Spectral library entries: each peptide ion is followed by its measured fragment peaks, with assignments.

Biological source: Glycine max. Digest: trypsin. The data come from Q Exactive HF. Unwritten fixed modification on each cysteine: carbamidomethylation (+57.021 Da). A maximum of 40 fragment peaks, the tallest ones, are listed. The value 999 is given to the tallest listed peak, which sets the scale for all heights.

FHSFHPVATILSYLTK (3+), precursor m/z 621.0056
129.102 312 y1-H2O
130.065 148
130.086 192 y1-NH3
136.075 453 Imm-Y
146.063 151
147.112 314 y1
166.061 229
169.133 594 int(PV-CO)
197.128 218 int(PV)
212.118 199
248.160 472 y2
257.138 332 a2
268.107 345
268.165 225 int(PVA)
285.134 999 b2
294.181 133
314.652 137
328.650 150 b5++
339.178 203
354.155 339 b3-H2O
361.243 189 y3
364.184 124 int(LSY)
372.166 561 b3
377.176 126 b6++
412.714 295
462.227 137 b8++
503.746 175 b9-H2O++
509.225 221 int(HSFH)
524.309 162 y4
560.299 127
611.339 263 y5
628.299 295 a5
656.291 553 b5
724.423 306 y6
730.411 139
837.504 140 y7
938.547 143 y8
939.564 121
1009.589 373 y9
1205.702 189 y11
How sure: confident

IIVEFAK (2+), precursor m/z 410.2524
60.045 22
69.071 42
70.066 152
72.082 187 Imm-V
84.045 31 Imm-E-H2O
84.081 78 Imm-K-NH3
86.097 999 Imm-L/I
102.055 24 Imm-E
115.051 13
118.069 13
120.081 173 Imm-F
129.102 80 y1-H2O
130.065 13
130.086 45 y1-NH3
136.075 19
143.118 22
147.113 88 y1
159.092 14
173.128 37
175.118 52
185.165 14 int(IV-CO)
187.086 24
199.180 256 a2
200.139 13 y2-H2O
201.123 44 y2-NH3
213.159 28 int(IV)
218.150 92 y2
227.175 44 b2
229.118 92 int(VE)
246.124 33
274.119 25
274.151 13
342.201 13 int(IVE)
365.218 105 y3
373.187 22
376.187 36 int(VEF)
447.223 23 int(VEFA)
494.257 44 y4
547.299 46
593.328 88 y5
How sure: confident

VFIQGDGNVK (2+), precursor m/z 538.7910
84.045 73 Imm-Q-NH3
84.081 176 Imm-K-NH3
86.097 999 Imm-L/I
101.071 90 Imm-Q
102.056 61
110.072 186
120.081 843 Imm-F
129.102 175 y1-H2O
130.086 80 y1-NH3
131.118 77
136.076 173
147.113 149 y1
159.091 134
167.093 86
173.092 71
173.129 100
175.119 161
185.092 99
195.088 299
210.025 116
219.149 714 a2
232.139 105
233.165 125
242.149 95 int(IQ)
247.144 489 b2
266.124 133
360.224 60 b3
417.246 147 y4
455.151 67
461.209 74
520.950 75
541.347 101
554.218 72
589.293 350 y6
699.337 87 b7-H2O
700.326 251 b7-NH3
717.351 175 b7
812.451 74
830.434 200 y8
883.495 101
How sure: confident

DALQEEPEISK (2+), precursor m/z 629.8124
101.072 441 Imm-Q
102.056 200 Imm-E
129.103 999 y1-H2O
130.086 563 y1-NH3
131.118 240
136.076 241
145.097 193
147.113 823 y1
159.077 644 a2
171.113 165
175.119 311
187.072 850 b2
199.108 145 int(EP-CO)
223.108 255
227.103 579 int(EP)
234.145 445 y2
241.082 202
242.150 384 int(LQ)
244.093 205
260.196 171
300.155 299 b3
340.186 216 int(PEI)
347.231 242 y3
418.264 144
454.749 191
471.233 191 y8-H2O++
573.326 962 y5
640.376 207
684.348 170
691.340 291
702.369 268 y6
711.417 257
804.422 330
829.416 177
831.414 529 y7
942.445 355 y8-NH3
943.432 218
959.461 236 y8
969.536 168
997.537 179
How sure: confident

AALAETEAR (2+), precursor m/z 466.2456
70.066 130
72.081 48
74.061 19 Imm-T
84.045 26 Imm-E-H2O
84.081 281
86.097 999 Imm-L/I
91.058 46
92.017 23
101.071 47
102.055 49 Imm-E
104.054 19
110.072 48
115.087 114 a2
120.081 21
129.102 251
130.086 25
136.076 64
141.065 17
143.082 99 b2
147.113 111
157.134 105 int(AL-CO)
159.076 119
160.043 46
173.092 66 int(AE-CO)
175.119 103 y1
185.128 73 int(AL)
189.086 35
201.087 43 int(AE)
210.026 118
211.144 18
224.028 220
224.995 120
246.157 84 y2
256.166 54 b3
476.245 75 y4
605.288 117 y5
660.313 23
676.325 181 y6
691.359 47
789.403 46 y7
How sure: confident